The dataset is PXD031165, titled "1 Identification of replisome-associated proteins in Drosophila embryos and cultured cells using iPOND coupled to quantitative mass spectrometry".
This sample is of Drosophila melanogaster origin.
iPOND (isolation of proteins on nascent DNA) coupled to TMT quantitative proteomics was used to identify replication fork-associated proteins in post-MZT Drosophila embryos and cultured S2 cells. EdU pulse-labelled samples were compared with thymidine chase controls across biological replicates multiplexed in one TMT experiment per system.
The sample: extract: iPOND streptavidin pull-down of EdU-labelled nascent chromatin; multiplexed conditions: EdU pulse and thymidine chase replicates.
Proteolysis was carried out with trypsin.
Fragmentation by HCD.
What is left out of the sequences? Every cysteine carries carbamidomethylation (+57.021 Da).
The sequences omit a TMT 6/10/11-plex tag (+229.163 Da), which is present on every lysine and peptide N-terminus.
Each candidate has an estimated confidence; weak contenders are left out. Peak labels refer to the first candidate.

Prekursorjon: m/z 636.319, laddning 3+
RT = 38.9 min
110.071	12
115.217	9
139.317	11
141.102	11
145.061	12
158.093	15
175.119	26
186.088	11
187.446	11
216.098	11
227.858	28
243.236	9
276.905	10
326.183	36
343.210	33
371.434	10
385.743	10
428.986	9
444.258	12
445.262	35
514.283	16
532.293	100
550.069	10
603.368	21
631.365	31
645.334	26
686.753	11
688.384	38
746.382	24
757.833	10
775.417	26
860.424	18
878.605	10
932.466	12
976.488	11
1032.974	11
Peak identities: 175.12 = y(1); 343.21 = y(3); 444.26 = y(4); 645.33 = y(6); 746.38 = y(7); 860.42 = y(8); 445.26 = b(3); 532.29 = b(4); 631.37 = b(5); 688.38 = b(6); 775.42 = b(7); 976.49 = b(9); 158.09 = y(1)-NH3; 326.18 = y(3)-NH3; 514.28 = b(4)-H2O; 603.37 = a(5); 145.06 = GS internal; 186.09 = NA internal; 216.10 = NT internal
Potential peptides:
  GSASVGSSNANTSNTPAR (99%)
Elemental formula: C72[13C]4H128N25[15N]O31
Theoretical neutral mass: 1905.9343 Da
Matched intensity: 72%
Backbone bonds with an ion: 12 of 17
Precursor neutral mass: 1905.935 Da